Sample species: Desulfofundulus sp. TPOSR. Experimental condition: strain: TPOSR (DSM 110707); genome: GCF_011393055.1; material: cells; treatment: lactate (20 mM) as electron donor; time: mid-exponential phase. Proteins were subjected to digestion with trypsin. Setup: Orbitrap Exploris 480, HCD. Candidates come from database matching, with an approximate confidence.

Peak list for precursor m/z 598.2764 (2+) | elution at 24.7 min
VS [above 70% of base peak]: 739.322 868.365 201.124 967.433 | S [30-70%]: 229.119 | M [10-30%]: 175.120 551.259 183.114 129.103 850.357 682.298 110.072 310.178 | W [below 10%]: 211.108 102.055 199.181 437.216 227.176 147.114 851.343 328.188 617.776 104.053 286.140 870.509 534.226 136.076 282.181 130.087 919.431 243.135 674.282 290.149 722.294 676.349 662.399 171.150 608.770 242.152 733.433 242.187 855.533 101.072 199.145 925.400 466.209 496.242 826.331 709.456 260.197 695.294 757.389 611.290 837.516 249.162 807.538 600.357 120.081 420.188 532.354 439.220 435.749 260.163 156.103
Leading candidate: EVVEGMNFDR (very strong, 99%)
Modified residues: none
Monoisotopic mass: 1194.5339 Da
Precursor error: +3.6 ppm
Bonds covered: 8 of 9
Neutral mass: 1194.538 Da
Peptide ends: one end was not made by the enzyme
Order taken from the database: E1-V2
Ions assigned: 102.06: a1 | 104.05: imm. M | 120.08: imm. F | 171.15: internal VV-CO | 175.12: y1 | 199.15: internal VV | 201.12: a2 | 211.11: b2-H2O | 229.12: b2 | 286.14: internal VEG | 290.15: y2 | 310.18: b3-H2O | 328.19: b3 | 420.19: y3-NH3 | 437.22: y3 | 439.22: b4-H2O | 496.24: b5-H2O | 551.26: y4 | 682.30: y5 | 722.29: y6-NH3 | 739.32: y6 | 850.36: y7-H2O | 851.34: y7-NH3 | 868.37: y7 | 967.43: y8